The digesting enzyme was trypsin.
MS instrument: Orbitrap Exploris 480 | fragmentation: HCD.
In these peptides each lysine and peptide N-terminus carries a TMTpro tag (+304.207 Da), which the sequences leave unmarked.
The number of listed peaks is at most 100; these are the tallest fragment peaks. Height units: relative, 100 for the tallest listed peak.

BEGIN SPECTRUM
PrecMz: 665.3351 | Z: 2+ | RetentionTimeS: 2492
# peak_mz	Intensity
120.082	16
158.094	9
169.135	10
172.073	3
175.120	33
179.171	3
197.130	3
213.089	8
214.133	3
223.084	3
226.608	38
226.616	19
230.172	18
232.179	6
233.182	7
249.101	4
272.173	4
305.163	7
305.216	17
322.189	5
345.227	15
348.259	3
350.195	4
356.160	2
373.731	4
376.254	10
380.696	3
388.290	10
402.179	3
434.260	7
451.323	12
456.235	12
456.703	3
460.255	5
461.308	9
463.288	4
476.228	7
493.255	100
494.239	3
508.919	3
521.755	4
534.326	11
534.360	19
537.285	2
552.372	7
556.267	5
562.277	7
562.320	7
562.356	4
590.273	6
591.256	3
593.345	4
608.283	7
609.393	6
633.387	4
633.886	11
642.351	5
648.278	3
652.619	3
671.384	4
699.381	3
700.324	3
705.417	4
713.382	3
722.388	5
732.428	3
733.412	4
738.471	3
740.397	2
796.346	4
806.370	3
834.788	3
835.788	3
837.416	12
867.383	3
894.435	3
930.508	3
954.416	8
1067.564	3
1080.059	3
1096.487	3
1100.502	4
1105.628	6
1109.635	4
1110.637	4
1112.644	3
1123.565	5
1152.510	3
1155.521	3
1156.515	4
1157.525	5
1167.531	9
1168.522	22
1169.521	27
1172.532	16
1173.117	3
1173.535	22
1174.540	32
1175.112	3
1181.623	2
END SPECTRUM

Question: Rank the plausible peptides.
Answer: ASAMGDGNFR (confident, 99%)

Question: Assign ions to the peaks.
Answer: immonium F at 120.082; y1-NH3 at 158.094; y1 at 175.120; y2-NH3 at 305.163; cleaved tag at 305.216; y2 at 322.189; a1 at 348.259; b1 at 376.254; b2 at 463.288; y4-NH3 at 476.228; y4 at 493.255; b3 at 534.326; y5-H2O at 590.273; y5-NH3 at 591.256; y5 at 608.283; y6-NH3 at 648.278; b5 at 722.388; y7 at 796.346; b6 at 837.416; y8 at 867.383; b7 at 894.435; y9 at 954.416